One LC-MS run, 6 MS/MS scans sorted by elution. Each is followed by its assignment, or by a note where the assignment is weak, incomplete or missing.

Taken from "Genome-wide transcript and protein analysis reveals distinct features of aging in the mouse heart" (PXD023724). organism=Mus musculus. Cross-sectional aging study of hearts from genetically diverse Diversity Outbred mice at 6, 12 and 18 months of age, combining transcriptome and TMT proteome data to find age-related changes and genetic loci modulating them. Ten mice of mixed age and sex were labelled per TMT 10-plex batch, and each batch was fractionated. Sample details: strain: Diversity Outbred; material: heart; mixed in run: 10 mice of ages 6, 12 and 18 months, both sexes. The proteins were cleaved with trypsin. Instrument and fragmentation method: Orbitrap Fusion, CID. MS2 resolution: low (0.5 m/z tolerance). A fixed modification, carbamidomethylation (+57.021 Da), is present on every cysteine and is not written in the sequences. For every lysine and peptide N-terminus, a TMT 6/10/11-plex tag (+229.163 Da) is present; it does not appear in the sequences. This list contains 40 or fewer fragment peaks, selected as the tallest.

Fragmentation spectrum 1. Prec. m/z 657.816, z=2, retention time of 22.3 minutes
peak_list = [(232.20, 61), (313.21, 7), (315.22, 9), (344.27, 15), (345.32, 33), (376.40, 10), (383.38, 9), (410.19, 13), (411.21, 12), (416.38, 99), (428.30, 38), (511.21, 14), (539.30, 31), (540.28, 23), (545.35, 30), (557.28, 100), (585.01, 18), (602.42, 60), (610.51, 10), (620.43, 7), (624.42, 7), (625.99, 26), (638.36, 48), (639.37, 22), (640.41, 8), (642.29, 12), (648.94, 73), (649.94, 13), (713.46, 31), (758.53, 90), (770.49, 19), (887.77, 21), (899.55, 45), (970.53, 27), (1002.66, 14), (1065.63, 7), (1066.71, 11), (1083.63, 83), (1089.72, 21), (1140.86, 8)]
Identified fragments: none
Peptide call: no peptide assigned
Measured neutral mass: 1313.617 Da

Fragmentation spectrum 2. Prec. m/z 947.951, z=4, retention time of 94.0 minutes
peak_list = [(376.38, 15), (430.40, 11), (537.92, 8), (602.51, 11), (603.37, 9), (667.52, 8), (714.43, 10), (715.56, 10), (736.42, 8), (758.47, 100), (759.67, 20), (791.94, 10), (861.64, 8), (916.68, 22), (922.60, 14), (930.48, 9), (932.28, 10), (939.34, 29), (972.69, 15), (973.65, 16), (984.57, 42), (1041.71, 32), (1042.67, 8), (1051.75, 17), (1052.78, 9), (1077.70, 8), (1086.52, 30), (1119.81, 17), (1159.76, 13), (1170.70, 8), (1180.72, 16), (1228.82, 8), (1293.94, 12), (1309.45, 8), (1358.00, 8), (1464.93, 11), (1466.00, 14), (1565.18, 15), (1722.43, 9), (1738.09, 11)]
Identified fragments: none
Peptide call: not identified
Measured neutral mass: 3787.775 Da

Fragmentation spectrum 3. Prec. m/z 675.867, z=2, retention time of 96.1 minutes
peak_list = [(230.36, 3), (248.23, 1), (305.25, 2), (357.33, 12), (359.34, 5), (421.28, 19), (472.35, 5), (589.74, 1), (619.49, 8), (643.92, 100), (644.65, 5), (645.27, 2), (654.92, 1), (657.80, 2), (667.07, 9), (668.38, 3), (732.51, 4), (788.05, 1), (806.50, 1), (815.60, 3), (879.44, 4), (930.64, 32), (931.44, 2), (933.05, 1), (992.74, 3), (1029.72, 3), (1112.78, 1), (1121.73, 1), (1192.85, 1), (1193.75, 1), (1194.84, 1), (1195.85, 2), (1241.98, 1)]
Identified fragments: 359.34 [b1], 421.28 [y3], 472.35 [b2], 619.49 [b3], 667.07 [parent-H2O++], 732.51 [y6], 815.60 [b5], 879.44 [y7], 930.64 [b6], 992.74 [y8], 1029.72 [b7]
Peptide call: ELFPVDVM[+15.9949]R
Confidence: 0.99
Modifications: oxidation on M8 | Share of listed intensity explained: 39% | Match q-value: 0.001 | From protein: Isobutyryl-CoA dehydrogenase, mitochondrial (Acad8, Q9D7B6) | Measured neutral mass: 1349.719 Da | Stretches of unproven order: P4-V5, M8-R9

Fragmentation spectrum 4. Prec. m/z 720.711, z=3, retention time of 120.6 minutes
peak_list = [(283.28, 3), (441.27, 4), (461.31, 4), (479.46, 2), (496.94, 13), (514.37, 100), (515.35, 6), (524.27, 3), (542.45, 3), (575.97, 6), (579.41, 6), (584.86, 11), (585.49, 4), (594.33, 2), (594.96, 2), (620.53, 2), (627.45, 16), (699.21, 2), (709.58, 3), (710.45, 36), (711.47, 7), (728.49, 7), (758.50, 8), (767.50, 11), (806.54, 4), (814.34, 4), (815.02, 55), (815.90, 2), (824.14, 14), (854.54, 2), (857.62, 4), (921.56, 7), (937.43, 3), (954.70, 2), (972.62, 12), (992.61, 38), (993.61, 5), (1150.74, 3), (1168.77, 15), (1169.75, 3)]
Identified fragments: 496.94 [b7++], 514.37 [y4], 515.35 [y4 isotope], 575.97 [y10-H2O++], 579.41 [b3], 584.86 [y10++], 594.96 [b9++], 620.53 [y11++], 627.45 [y5], 710.45 [b4], 728.49 [y6], 758.50 [b12-H2O++], 767.50 [b12++], 815.02 [b13-H2O++], 824.14 [b13++], 857.62 [y7], 921.56 [b6], 972.62 [y8], 992.61 [b7], 1150.74 [y10-H2O], 1168.77 [y10], 1169.75 [y10 isotope]
Peptide call: SYVMPNAPVDETIPLER
Confidence: 0.99
Modifications: only the fixed ones | Share of listed intensity explained: 86% | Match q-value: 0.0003 | From protein: Endonuclease G, mitochondrial (Endog, O08600) | Measured neutral mass: 2159.111 Da | Stretches of unproven order: S1-V3, P5-N6, P8-V9, P14-R17

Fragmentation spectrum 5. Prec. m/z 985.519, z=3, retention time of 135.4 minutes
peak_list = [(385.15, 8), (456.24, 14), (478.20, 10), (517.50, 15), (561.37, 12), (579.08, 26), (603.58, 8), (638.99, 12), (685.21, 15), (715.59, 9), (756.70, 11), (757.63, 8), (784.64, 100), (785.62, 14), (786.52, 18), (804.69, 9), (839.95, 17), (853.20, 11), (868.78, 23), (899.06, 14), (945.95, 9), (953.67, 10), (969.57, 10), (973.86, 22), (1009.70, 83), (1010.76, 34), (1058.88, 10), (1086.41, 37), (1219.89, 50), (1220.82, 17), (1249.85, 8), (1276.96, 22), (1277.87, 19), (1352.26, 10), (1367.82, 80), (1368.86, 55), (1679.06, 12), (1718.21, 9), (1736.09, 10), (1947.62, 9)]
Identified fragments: 517.50 [b3], 638.99 [b11++], 715.59 [y7], 784.64 [b6], 785.62 [b6 isotope], 839.95 [y16++], 868.78 [y17++], 953.67 [y9], 973.86 [y19++], 1009.70 [b8], 1010.76 [b8 isotope], 1086.41 [y21++], 1219.89 [b10 or y24++], 1276.96 [b11 or b24-H2O++], 1367.82 [y13], 1368.86 [y13 isotope], 1679.06 [y16], 1736.09 [y17]
Peptide call: LSSGPLPQPLGPLTPDSDTHSGDALPR
Confidence: 0.90
Modifications: only the fixed ones | Share of listed intensity explained: 69% | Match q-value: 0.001 | From protein: LOC633594 protein (Mylk3, B2RQL6) | Measured neutral mass: 2953.535 Da | Stretches of unproven order: L1-S3, G4-L6, P7-Q8, P9-L10, P12-T14, P15-D18, T19-H20, S21-R27

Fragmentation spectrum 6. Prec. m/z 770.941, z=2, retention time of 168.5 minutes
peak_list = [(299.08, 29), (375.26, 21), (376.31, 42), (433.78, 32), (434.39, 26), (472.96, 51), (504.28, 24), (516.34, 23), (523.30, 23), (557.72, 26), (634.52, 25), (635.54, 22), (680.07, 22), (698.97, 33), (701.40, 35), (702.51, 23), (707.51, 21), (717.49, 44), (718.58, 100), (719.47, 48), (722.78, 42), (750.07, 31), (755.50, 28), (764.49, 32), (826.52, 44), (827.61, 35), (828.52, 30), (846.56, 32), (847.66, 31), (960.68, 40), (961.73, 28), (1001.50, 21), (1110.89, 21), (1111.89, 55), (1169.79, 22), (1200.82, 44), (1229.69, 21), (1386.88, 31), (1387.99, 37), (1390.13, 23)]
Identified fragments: none
Peptide call: no reliable match
Measured neutral mass: 1539.867 Da